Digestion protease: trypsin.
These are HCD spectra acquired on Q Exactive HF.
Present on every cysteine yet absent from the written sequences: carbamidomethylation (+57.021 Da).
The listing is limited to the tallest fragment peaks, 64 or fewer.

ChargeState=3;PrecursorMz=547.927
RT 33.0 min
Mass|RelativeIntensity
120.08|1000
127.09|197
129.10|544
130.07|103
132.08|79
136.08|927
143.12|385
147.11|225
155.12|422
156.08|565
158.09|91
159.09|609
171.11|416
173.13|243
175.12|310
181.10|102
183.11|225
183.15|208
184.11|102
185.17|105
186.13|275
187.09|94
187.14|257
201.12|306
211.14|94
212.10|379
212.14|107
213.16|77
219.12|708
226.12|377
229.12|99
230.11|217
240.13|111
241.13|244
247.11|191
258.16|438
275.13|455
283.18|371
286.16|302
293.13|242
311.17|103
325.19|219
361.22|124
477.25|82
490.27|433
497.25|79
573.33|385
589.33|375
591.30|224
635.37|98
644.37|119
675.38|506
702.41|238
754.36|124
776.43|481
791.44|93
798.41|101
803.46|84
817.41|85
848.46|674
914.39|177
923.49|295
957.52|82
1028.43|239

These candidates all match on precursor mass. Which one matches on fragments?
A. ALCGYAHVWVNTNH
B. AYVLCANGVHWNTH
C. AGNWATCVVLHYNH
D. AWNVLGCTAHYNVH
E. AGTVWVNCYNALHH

Answer: E

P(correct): 99%
Annotated peaks: imm. Y (136.08) | imm. W (159.09) | y(1) (156.08) | y(2)-H2O (275.13) | b(3)-H2O (212.10) | y(2) (293.13) | y(8) (1028.43) | y(5) (591.30) | b(3) (230.11) | y(7) (914.39) | y(6) (754.36) | b(4)-H2O (311.17) | y(4) (477.25) | b(5)-H2O (497.25)